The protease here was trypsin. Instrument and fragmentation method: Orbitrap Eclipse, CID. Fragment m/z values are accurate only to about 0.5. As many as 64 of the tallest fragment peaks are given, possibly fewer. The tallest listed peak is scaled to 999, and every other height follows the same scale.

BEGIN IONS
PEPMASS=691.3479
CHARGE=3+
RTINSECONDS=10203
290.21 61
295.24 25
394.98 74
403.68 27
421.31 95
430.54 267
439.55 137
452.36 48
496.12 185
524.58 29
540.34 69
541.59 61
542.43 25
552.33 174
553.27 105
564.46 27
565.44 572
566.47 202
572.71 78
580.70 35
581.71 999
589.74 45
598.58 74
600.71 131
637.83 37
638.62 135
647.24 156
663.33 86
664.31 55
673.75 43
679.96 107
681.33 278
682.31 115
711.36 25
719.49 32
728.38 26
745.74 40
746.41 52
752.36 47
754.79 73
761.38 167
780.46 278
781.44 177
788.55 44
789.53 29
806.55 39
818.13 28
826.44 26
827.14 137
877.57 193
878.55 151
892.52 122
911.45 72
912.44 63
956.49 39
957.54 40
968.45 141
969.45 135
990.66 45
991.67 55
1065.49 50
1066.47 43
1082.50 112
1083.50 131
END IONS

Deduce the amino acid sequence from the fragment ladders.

The precursor sits at m/z 691.3479 with charge 3+, so the neutral mass is 2071.022 Da.

y series | from C-terminus | start H2O + H+ (19.018):
y2 290.21: +271.19 = a gap that fits D + R (order open)
y3 421.31: +131.10 = M
y4 552.33: +131.02 = M
y5 681.33: +129.00 = E
y6 780.46: +99.13 = V
y7 911.45: +130.99 = M
y8 968.45: +57.00 = G
y9 1082.50: +114.05 = N
From the last y ion up to MH+: 989.53 = an unread stretch

The b ions, taken from the N-terminus, build up from a proton (1.007):
b1 452.36: +451.35 = F with the terminal +304.21
b2 565.44: +113.08 = L/I
b4 719.49: +154.05 = a gap that fits G + P (order open)
b5 806.55: +87.06 = S
b6 877.57: +71.02 = A
b7 990.66: +113.09 = L/I

Reading, N- to C-terminus: [TMTpro]-FL<154.05>SALNGMVEMM<271.19> (unresolved stretches are given as masses). Mass does not tell L from I, so L stands for either.

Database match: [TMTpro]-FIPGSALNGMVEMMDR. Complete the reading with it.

The gap of 154.05 is PG, calculated 154.074.
The gap of 271.19 is DR, calculated 271.128.
Peptide mass: 2071.023 Da (calculated).

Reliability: high, 99%
Peak annotations:
290.21 y2
421.31 y3
439.55 b6 2+
452.36 b1
552.33 y4
565.44 b2
566.47 b2 isotope
581.71 b9 2+
647.24 b10 2+
663.33 y5-H2O
681.33 y5
682.31 y5 isotope
719.49 b4
761.38 b12 2+
780.46 y6
781.44 y6 isotope
788.55 b5-H2O
789.53 b5-H2O isotope
806.55 b5
826.44 b13 2+
877.57 b6
911.45 y7
968.45 y8
990.66 b7
1065.49 y9-NH3
1066.47 y9-NH3 isotope
1082.50 y9